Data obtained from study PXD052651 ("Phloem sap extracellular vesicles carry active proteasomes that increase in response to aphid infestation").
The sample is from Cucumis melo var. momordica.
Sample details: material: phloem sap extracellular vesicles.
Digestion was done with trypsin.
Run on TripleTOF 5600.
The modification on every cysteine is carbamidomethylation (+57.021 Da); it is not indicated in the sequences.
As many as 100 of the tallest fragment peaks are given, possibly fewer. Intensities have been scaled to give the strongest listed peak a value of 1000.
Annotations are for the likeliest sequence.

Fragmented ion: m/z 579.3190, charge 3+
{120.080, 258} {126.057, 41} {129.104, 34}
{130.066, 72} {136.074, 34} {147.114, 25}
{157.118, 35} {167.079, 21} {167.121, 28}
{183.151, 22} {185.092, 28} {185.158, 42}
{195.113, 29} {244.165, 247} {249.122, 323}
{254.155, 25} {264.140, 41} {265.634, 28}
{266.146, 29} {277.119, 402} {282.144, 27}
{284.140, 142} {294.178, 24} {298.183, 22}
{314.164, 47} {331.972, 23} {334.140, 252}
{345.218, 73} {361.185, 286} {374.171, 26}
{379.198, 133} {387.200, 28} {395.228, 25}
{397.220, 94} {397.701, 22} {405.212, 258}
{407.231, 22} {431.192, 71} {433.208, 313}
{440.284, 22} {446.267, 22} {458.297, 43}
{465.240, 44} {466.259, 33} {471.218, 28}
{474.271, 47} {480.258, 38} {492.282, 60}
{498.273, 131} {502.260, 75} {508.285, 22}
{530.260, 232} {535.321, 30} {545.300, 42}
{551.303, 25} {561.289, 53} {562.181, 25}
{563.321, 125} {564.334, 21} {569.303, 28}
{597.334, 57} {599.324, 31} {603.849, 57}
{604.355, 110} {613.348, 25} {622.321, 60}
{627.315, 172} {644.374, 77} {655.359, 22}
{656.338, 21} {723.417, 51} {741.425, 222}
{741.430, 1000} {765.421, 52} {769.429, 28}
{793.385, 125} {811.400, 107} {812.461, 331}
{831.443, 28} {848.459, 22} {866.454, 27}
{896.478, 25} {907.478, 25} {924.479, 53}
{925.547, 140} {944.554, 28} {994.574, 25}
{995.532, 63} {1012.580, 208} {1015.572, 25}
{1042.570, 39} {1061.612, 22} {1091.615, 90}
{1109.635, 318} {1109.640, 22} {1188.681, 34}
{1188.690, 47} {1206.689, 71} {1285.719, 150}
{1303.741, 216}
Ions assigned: {"y1 +K": 147.114, "y2 +P": 244.165, "y3 +T": 345.218, "y4 +L": 458.297, "y5 +W": 644.374, "y6 +P": 741.430, "y7 +A": 812.461, "y8 +L": 925.547, "y9 +S": 1012.580, "y10 +P": 1109.635, "y11 +P": 1206.689, "y11++": 603.849, "y12 +P": 1303.741, "b2 +FE": 277.119, "b3 +G": 334.140, "b4 +V": 433.208, "b5 +P": 530.260, "b6 +P": 627.315, "b8 +PS": 811.400, "b9 +L": 924.479, "y4-H2O": 440.284, "y6-H2O": 723.417, "y9-H2O": 994.574, "y10-H2O": 1091.615, "y11-H2O": 1188.681, "y12-H2O": 1285.719, "b8-H2O": 793.385, "a2": 249.122, "a4": 405.212, "internal-PS": 185.092, "internal-PP": 195.113, "internal-PPS": 282.144, "internal-PW": 284.140, "internal-PPPS": 379.198, "internal-PPSL": 395.228, "internal-PPPSL": 492.282, "internal-PWLT": 498.273, "internal-PPPSLA": 563.321, "immonium F": 120.080}
Assignment: FEGVPPPSLAPWLTPK
Chance of being right: 0.99
Molecular formula: C85H126N18O21
Cleavages seen: 14 of 15
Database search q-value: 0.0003
Protein match: soluble epoxide hydrolase (E5676_scaffold655G001190, A0A5A7TNE2)
Location: 227-242